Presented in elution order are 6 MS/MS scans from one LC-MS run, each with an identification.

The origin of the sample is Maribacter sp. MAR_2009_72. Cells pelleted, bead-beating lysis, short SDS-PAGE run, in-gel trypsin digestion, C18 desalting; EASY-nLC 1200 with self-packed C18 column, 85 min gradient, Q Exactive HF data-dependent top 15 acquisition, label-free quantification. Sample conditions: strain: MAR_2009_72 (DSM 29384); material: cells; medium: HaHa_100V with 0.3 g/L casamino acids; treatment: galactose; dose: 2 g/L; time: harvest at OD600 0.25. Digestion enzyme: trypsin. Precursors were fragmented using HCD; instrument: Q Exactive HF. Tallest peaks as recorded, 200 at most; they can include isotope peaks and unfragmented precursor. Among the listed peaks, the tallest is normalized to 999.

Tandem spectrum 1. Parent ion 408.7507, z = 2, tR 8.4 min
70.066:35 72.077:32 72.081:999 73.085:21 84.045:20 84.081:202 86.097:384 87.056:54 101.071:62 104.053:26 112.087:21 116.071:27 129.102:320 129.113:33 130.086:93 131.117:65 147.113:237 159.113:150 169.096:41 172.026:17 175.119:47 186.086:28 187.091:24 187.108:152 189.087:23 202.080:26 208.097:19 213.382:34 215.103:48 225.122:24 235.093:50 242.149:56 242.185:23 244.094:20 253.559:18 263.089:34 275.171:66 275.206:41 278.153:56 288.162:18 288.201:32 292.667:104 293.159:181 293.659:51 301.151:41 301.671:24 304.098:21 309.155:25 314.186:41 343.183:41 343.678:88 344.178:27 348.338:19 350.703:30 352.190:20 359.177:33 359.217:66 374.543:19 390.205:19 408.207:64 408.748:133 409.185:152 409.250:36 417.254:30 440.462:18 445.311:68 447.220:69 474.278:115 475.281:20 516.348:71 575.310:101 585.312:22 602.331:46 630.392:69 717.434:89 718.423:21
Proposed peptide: VSNAGLKK [99%]
Formula: C35H65N11O11; Mass error: +0.4 ppm; Backbone bonds with an ion: 6 of 7; Measured neutral mass: 815.487 Da
Fragment matches:
72.08 V immonium
73.09 V immonium M+1
84.08 K-NH3 immonium
86.10 L/I immonium
87.06 N immonium
129.10 y1-H2O
130.09 y1-NH3
147.11 y1
159.11 a2
169.10 b2-H2O
186.09 int(NA)
187.11 b2
202.08 int(SN)
242.15 int(AGL)
242.19 int(LK)
275.21 y2
301.15 b3
350.70 y7-NH3^2
359.22 y7^2
408.75 precursor^2
409.25 precursor^2 M+1
445.31 y4
516.35 y5
630.39 y6
717.43 y7

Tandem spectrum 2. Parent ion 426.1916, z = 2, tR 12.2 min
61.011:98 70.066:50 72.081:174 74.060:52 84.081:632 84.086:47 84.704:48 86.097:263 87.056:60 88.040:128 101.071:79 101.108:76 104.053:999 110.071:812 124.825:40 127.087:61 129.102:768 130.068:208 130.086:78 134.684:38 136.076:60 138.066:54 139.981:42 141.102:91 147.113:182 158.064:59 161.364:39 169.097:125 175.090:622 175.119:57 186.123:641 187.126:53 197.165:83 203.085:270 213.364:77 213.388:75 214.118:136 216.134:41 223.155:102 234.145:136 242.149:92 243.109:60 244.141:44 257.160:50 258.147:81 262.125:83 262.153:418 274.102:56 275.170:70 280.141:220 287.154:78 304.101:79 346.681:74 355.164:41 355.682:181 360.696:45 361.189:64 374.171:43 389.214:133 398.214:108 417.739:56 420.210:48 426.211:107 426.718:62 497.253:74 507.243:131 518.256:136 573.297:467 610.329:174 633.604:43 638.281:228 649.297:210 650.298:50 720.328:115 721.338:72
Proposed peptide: MAMENQK [99%]
Formula: C33H58N10O12S2; Mass error: +1.1 ppm; Backbone bonds with an ion: 6 of 6; Measured neutral mass: 850.369 Da
Fragment matches:
84.08 K-NH3 immonium
87.06 N immonium
101.07 Q immonium
101.11 K immonium
104.05 M immonium
129.10 y1-H2O
130.09 y1-NH3
147.11 y1
175.09 a2
203.09 b2
257.16 y2-H2O
258.15 y2-NH3
275.17 y2
389.21 y3
518.26 y4
649.30 y5
650.30 y5 M+1
720.33 y6

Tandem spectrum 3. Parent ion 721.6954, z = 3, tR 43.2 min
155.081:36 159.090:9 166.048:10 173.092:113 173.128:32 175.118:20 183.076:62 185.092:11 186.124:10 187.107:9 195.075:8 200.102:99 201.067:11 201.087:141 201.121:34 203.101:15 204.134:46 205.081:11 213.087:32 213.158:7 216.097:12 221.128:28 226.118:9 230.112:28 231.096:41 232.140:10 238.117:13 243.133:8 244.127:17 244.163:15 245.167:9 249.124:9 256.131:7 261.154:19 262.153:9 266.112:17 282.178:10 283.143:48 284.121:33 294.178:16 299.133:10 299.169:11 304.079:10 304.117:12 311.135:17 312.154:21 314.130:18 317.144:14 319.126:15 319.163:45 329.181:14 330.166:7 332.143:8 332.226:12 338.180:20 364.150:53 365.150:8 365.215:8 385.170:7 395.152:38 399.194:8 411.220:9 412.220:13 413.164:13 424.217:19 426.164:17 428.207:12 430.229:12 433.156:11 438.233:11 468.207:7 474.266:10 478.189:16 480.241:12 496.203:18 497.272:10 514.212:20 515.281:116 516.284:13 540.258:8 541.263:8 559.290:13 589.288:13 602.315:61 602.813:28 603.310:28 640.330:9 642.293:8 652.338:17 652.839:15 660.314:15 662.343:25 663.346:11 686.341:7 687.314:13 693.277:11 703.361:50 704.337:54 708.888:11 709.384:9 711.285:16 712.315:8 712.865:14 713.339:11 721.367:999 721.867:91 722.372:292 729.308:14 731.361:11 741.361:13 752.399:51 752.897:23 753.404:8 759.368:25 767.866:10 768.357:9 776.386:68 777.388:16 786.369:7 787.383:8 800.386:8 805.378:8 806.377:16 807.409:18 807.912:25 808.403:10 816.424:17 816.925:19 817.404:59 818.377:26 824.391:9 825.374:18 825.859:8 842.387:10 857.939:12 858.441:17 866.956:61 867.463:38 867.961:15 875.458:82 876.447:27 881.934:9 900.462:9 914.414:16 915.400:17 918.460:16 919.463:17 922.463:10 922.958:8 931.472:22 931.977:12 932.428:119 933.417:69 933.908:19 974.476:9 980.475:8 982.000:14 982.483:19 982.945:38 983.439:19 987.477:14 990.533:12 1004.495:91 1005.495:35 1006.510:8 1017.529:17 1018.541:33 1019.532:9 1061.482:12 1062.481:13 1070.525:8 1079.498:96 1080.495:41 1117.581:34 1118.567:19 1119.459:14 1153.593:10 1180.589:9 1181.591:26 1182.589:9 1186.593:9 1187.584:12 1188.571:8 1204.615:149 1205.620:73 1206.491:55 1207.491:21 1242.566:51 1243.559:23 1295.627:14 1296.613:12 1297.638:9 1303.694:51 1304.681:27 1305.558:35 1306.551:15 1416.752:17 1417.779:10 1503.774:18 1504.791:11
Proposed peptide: EATETQSLVSLEVNSNEGKK [98%]
Formula: C89H151N25O37; Mass error: -2.7 ppm; Backbone bonds with an ion: 15 of 19; Measured neutral mass: 2162.064 Da
Fragment matches:
173.09 a2
183.08 b2-H2O
201.09 b2
284.12 b3-H2O
299.13 int(TQS-H2O)
312.15 int(SLE-H2O)
314.13 int(TET-H2O)
317.14 int(TQS)
329.18 int(QSL)
330.17 int(SLE)
332.14 int(TET)
332.23 y3
413.16 b4-H2O
430.23 int(TQSL)
438.23 y8^2
514.21 b5-H2O
559.29 y10^2
652.34 y12^2
652.84 y12^2 M+1
662.34 y6
663.35 y6 M+1
708.89 y13^2
709.38 y13^2 M+1
729.31 b7-H2O
752.40 y14^2
752.90 y14^2 M+1
753.40 y14^2 M+2
759.37 y7-NH3
776.39 y7
777.39 y7 M+1
807.41 y15-H2O^2
807.91 y15-NH3^2
816.42 y15^2
816.93 y15^2 M+1
842.39 b8-H2O
857.94 y16-H2O^2
858.44 y8-NH3
866.96 y16^2
867.46 y16^2 M+1
867.96 y16^2 M+2
875.46 y8
922.46 y17-H2O^2
922.96 y17-H2O^2 M+1
931.47 y17^2
931.98 y17^2 M+1
982.00 y18^2
987.48 y9-NH3
1004.50 y9
1005.50 y9 M+1
1017.53 y19^2
1117.58 y10
1186.59 y11-H2O
1187.58 y11-NH3
1204.62 y11
1205.62 y11 M+1
1303.69 y12
1416.75 y13
1503.77 y14

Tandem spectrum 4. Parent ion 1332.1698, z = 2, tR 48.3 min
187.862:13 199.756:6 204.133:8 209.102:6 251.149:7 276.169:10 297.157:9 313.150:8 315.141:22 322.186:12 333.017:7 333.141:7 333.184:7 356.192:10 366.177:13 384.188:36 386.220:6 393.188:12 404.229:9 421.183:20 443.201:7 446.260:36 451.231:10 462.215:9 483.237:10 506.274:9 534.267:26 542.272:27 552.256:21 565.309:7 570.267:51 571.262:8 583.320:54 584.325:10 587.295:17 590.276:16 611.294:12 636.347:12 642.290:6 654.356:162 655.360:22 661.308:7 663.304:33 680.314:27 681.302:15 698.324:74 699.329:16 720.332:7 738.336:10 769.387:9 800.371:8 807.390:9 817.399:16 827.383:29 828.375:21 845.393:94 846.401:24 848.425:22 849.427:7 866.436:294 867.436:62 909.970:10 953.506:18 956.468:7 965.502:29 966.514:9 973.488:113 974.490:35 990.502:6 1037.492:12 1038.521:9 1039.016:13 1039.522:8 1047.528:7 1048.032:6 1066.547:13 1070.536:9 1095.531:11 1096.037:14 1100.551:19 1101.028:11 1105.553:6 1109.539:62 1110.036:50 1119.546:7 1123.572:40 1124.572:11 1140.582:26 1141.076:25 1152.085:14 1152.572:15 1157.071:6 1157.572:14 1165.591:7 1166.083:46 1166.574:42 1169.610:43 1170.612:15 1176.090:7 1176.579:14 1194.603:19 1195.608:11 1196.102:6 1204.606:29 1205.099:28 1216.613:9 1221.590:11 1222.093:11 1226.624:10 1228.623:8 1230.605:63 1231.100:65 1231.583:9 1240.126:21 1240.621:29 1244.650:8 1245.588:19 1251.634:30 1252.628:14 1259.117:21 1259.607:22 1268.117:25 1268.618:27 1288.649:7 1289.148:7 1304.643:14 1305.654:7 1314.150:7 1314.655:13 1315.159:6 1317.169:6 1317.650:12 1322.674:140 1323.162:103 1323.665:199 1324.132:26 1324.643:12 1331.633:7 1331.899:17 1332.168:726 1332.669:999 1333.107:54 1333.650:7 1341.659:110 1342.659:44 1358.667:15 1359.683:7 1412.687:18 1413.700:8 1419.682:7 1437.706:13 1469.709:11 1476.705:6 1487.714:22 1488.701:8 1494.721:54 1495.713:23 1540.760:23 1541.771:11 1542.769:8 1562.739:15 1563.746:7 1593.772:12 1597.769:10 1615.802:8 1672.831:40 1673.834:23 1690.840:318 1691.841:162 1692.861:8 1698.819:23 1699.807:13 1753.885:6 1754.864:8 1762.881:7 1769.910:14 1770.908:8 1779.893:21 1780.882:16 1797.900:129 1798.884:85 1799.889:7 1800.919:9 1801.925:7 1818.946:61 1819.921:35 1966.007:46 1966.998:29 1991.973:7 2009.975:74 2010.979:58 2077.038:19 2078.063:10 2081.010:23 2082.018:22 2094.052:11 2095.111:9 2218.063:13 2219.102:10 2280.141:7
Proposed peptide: SPAGAWQFKPVGDAGAGTVPDAHIEGK [99%]
Formula: C119H179N33O37; Mass error: +4.2 ppm; Backbone bonds with an ion: 26 of 26; Measured neutral mass: 2662.325 Da
Fragment matches:
204.13 y2
209.10 int(AH)
251.15 int(HI)
276.17 int(FK)
297.16 int(PAGA)
313.15 b4
322.19 int(AHI)
356.19 a5
366.18 b5-H2O
384.19 b5
404.23 int(QFK)
421.18 int(PDAH)
443.20 int(GAWQ)
446.26 y4
451.23 int(AHIE)
462.22 int(WQF)
483.24 int(PAGAW)
534.27 int(PDAHI)
542.27 a6
552.26 b6-H2O
565.31 y5-H2O
570.27 b6
583.32 y5
584.33 y5 M+1
611.29 int(PAGAWQ)
636.35 y6-H2O
654.36 y6
655.36 y6 M+1
680.31 b7-H2O
681.30 b7-NH3
698.32 b7
699.33 b7 M+1
769.39 y7
817.40 a8
827.38 b8-H2O
828.38 b8-NH3
845.39 b8
846.40 b8 M+1
848.43 y8-H2O
849.43 y8-H2O M+1
866.44 y8
867.44 y8 M+1
909.97 y19^2
956.47 b9-NH3
965.50 y9
966.51 y9 M+1
973.49 b9
974.49 b9 M+1
1038.52 y21-H2O^2
1039.02 y21-H2O^2 M+1
1039.52 y21-H2O^2 M+2
1047.53 y21^2
1048.03 y21^2 M+1
1066.55 y10
1070.54 b10
1101.03 b23-NH3^2
1105.55 y11-H2O
1109.54 b23^2
1110.04 b23^2 M+1
1123.57 y11
1124.57 y11 M+1
1140.58 y22^2
1141.08 y22^2 M+1
1152.57 b11-NH3
1157.07 b24-H2O^2
1157.57 b24-NH3^2
1166.08 b24^2
1166.57 b24^2 M+1
1169.61 b11
1170.61 b11 M+1
1176.09 y23^2
1194.60 y12
1195.61 y12 M+1
1204.61 y24^2
1205.10 y24^2 M+1
1221.59 b25-H2O^2
1222.09 b25-H2O^2 M+1
1226.62 b12
1230.61 b25^2
1231.10 b25^2 M+1
1240.13 y25^2
1240.62 y25^2 M+1
1251.63 y13
1252.63 y13 M+1
1259.12 b26^2
1288.65 y26^2
1289.15 y26^2 M+1
1304.64 y14-H2O
1305.65 y14-H2O M+1
1322.67 y14
1323.67 precursor-NH3^2
1332.17 precursor^2
1332.67 precursor^2 M+1
1341.66 b13
1342.66 b13 M+1
1412.69 b14
1413.70 b14 M+1
1419.68 y15-H2O
1437.71 y15
1469.71 b15
1476.71 y16-H2O
1494.72 y16
1495.71 y16 M+1
1540.76 b16
1541.77 b16 M+1
1542.77 b16 M+2
1593.77 y17
1597.77 b17
1672.83 y18-H2O
1673.83 y18-H2O M+1
1690.84 y18
1691.84 y18 M+1
1698.82 b18
1779.89 b19-H2O
1780.88 b19-H2O M+1
1797.90 b19
1800.92 y19-H2O
1801.93 y19-H2O M+1
1818.95 y19
1966.01 y20
1967.00 y20 M+1
1991.97 b21-H2O
2009.98 b21
2010.98 b21 M+1
2077.04 y21-NH3
2081.01 b22
2082.02 b22 M+1
2094.05 y21
2218.06 b23
2280.14 y22

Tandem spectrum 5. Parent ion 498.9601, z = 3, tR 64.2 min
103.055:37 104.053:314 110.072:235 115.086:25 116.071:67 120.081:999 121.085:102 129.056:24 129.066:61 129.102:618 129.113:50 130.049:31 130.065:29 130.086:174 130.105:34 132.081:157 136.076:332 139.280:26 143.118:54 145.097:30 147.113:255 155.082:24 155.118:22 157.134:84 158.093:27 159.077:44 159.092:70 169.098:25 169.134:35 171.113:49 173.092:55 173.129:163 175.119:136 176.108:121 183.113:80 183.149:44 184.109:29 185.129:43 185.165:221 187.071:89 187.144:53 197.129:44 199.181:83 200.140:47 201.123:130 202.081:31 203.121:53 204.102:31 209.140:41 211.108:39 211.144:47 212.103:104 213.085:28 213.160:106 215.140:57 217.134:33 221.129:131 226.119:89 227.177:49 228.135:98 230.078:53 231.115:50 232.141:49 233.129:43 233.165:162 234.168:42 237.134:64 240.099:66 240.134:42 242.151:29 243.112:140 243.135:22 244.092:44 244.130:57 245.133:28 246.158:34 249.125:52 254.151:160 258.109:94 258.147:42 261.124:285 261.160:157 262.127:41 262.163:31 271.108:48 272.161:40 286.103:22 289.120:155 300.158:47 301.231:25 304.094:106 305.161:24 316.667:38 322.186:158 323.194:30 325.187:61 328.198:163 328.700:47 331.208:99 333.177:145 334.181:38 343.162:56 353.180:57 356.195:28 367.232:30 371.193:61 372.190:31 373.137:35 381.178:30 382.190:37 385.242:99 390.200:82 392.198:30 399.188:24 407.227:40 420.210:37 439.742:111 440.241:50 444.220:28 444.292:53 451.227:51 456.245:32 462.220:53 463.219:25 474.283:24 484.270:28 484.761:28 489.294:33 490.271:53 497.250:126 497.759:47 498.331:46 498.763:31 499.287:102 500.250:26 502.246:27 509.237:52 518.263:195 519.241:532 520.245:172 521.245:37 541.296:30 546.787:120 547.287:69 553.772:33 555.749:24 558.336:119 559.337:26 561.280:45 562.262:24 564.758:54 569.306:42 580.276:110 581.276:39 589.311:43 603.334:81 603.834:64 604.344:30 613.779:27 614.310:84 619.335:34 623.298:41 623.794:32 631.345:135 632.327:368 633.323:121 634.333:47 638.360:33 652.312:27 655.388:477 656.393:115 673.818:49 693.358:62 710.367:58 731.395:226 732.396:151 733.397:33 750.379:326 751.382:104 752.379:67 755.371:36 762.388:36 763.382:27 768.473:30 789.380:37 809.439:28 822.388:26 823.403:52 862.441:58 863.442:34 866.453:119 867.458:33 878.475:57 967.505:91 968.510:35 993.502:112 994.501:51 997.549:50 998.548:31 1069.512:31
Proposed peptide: ATVLINDLPNIVGR [90%]
Formula: C66H115N19O20; Mass error: +1.3 ppm; Backbone bonds with an ion: 11 of 13; Measured neutral mass: 1493.858 Da
Fragment matches:
129.11 R immonium
145.10 a2
155.08 b2-H2O
158.09 y1-NH3
173.09 b2
175.12 y1
232.14 y2
254.15 b3-H2O
272.16 b3
328.20 y6^2
328.70 y6^2 M+1
331.21 y3
367.23 b4-H2O
385.24 b4
444.29 y4
490.27 y9-H2O^2
558.34 y5
559.34 y5 M+1
638.36 y6-NH3
655.39 y6
656.39 y6 M+1
710.37 b7-NH3
768.47 y7
997.55 y9
998.55 y9 M+1

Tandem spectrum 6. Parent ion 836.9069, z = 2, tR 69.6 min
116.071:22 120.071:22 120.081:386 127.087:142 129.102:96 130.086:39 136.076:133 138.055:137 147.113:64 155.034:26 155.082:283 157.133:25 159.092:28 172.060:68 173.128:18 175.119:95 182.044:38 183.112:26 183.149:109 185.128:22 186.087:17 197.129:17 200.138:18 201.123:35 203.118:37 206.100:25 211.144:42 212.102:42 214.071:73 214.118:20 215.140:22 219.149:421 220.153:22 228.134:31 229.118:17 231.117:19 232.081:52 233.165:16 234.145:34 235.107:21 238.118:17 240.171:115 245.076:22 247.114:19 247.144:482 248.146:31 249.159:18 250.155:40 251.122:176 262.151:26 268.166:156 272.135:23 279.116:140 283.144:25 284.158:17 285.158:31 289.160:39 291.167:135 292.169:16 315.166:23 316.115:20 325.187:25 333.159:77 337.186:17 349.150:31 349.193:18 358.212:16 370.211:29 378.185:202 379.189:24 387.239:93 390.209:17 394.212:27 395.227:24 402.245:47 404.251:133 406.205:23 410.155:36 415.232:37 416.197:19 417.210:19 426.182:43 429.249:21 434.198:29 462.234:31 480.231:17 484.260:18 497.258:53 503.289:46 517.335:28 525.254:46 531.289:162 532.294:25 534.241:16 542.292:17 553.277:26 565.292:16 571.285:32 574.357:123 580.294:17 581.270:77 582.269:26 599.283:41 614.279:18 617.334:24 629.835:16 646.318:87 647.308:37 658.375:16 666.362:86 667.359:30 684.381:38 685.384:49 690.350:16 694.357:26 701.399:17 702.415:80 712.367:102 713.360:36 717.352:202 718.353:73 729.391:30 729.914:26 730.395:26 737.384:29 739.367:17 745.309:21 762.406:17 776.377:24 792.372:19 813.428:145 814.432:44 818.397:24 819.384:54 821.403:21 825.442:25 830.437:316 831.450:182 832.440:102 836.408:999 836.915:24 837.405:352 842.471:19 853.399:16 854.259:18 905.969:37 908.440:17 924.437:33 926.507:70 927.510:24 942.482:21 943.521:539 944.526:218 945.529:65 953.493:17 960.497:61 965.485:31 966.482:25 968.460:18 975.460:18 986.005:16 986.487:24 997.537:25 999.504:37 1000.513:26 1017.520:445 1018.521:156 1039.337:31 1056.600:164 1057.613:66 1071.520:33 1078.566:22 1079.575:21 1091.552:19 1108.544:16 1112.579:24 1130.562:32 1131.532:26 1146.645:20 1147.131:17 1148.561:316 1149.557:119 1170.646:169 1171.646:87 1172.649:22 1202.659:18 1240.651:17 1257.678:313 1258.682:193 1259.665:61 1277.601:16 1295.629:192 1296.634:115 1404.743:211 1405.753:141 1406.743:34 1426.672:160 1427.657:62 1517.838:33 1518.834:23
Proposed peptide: FVMFMGEEQGLLGSK [99%]
Formula: C75H117N17O22S2; Mass error: -0.5 ppm; Backbone bonds with an ion: 13 of 14; Measured neutral mass: 1671.799 Da
Fragment matches:
120.08 F immonium
129.10 y1-H2O
130.09 y1-NH3
147.11 y1
219.15 a2
220.15 a2 M+1
234.15 y2
247.14 b2
248.15 b2 M+1
291.17 y3
292.17 y3 M+1
316.12 int(GEE)
378.19 b3
379.19 b3 M+1
404.25 y4
410.16 int(MFM)
497.26 a4
517.34 y5
525.25 b4
574.36 y6
685.38 y7-NH3
702.42 y7
831.45 y8
942.48 y9-H2O
960.50 y9
999.50 y10-H2O
1000.51 y10-H2O M+1
1017.52 y10
1018.52 y10 M+1
1130.56 y11-H2O
1131.53 y11-NH3
1148.56 y11
1149.56 y11 M+1
1295.63 y12
1296.63 y12 M+1
1426.67 y13
Probably co-isolated: GPIFSNIILADEINR, 2+, precursor 836.46. Ions: b2 155.08, y1 175.12, b3 268.17, y2 289.16, y3 402.25, b4 415.23, y4 531.29, y5 646.32, y6 717.35, b7 729.39, y7 830.44, y8 943.52, y9 1056.60, y10 1170.65, y11 1257.68, y12 1404.74, y13 1517.84